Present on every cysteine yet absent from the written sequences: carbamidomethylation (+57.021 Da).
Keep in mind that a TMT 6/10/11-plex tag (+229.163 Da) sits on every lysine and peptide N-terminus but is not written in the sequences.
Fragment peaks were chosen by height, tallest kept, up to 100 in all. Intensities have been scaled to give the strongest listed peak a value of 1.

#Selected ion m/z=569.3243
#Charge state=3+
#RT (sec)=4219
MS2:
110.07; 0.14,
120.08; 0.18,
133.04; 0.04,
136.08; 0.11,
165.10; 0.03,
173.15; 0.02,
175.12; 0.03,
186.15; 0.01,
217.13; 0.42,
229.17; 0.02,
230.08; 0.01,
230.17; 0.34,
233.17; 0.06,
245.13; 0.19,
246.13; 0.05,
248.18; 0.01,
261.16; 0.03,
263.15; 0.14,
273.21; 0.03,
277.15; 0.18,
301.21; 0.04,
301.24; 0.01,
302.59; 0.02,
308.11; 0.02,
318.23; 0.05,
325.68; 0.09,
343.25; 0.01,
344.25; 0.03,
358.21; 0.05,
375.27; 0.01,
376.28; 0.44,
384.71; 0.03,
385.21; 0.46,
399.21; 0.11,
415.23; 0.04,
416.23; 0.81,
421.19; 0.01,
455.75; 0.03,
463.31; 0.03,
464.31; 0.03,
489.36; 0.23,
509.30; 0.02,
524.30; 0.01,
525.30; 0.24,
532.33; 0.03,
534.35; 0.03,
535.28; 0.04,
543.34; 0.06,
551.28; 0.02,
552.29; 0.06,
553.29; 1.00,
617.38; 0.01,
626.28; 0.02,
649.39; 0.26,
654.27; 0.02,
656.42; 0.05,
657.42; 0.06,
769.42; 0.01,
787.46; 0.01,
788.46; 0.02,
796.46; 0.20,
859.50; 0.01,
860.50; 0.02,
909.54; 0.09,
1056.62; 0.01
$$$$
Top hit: ADHPFLFCIK (confidence 99%)
Chemical formula: C75[13C]8H126N16[15N]2O18S
Precursor error: +4.9 ppm
Explained intensity: 77%
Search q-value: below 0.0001
From protein: Ovalbumin (SERPINB14, P01012)
Precursor neutral mass: 1704.951 Da
Residues the ladder does not order: none
Fragment ions:
110.07 imm. H
120.08 imm. F
133.04 imm. C(cam)
217.13 internal PF-28
230.17 tag ion
233.17 internal FL-28
245.13 internal PF
261.16 internal FL
273.21 a1
277.15 b3^2
301.21 b1
308.11 internal FC
325.68 b4^2
358.21 internal PFL
376.28 y1
399.21 b5^2
416.23 b2
421.19 internal LFC
455.75 b6^2
489.36 y2
525.30 a3
535.28 b3-18
553.29 b3
649.39 y3
796.46 y4
909.54 y5
1056.62 y6

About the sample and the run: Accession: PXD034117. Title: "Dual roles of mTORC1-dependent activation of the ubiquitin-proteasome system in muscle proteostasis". The biological material was derived from Mus musculus. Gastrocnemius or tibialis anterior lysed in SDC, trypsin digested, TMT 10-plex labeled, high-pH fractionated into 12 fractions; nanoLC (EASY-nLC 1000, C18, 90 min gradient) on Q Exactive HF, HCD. Conditions of this sample: material: skeletal muscle. Proteins were digested with trypsin. MS/MS acquired on Q Exactive HF.